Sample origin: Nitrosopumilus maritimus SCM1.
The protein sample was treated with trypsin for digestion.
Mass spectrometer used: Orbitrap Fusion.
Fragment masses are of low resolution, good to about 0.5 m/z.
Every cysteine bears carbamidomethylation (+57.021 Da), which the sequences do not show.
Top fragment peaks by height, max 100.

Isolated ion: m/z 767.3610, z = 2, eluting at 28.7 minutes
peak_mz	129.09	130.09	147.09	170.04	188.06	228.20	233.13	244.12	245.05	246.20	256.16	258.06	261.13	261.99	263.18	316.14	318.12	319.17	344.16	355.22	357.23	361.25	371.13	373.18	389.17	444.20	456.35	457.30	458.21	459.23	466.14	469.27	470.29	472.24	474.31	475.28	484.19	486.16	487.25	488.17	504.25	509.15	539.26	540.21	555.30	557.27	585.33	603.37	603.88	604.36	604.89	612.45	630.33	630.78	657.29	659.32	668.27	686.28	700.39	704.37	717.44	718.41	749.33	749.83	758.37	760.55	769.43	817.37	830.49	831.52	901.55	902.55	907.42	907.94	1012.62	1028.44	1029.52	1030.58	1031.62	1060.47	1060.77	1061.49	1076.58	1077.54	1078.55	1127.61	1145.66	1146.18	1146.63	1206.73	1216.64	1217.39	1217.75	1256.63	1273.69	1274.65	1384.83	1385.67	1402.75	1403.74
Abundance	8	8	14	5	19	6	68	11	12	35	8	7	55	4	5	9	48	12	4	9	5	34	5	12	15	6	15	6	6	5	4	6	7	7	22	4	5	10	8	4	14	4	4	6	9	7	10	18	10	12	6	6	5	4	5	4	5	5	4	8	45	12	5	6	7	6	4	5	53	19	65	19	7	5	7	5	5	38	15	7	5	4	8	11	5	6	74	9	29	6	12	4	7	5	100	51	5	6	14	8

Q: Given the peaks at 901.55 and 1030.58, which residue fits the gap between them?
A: The interval measures 129.03 and matches glutamate (E), residue mass 129.04.

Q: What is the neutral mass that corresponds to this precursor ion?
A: By the relation M = (m/z − 1.00728) × 2, M is 1532.707 Da.

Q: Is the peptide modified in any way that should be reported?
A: No, none.

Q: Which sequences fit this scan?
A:
1. MEGADEALNELDVK [0.99]

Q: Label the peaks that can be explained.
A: 147.09 is y1; 246.20 is y2; 361.25 is y3; 474.31 is y4; 603.37 is y5; 717.44 is y6; 830.49 is y7; 901.55 is y8; 1030.58 is y9; 1145.66 is y10; 1216.64 is y11; 1273.69 is y12; 1402.75 is y13; 261.13 is b2; 318.12 is b3; 389.17 is b4; 504.25 is b5; 704.37 is b7; 817.37 is b8; 1060.47 is b10; 129.09 is y1-H2O; 228.20 is y2-H2O; 344.16 is y3-NH3; 456.35 is y4-H2O; 585.33 is y5-H2O; 700.39 is y6-NH3; 1012.62 is y9-H2O; 1127.61 is y10-H2O; 1256.63 is y12-NH3; 1385.67 is y13-NH3; 244.12 is b2-NH3; 371.13 is b4-H2O; 486.16 is b5-H2O; 686.28 is b7-H2O; 233.13 is a2; 758.37 is parent-H2O 2+; 475.28 is y4 13C; 718.41 is y6 13C; 831.52 is y7 13C; 902.55 is y8 13C; 1031.62 is y9 13C; 1274.65 is y12 13C; 1403.74 is y13 13C

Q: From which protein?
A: Orotate phosphoribosyltransferase (pyrE, A9A401), residues 154 to 167.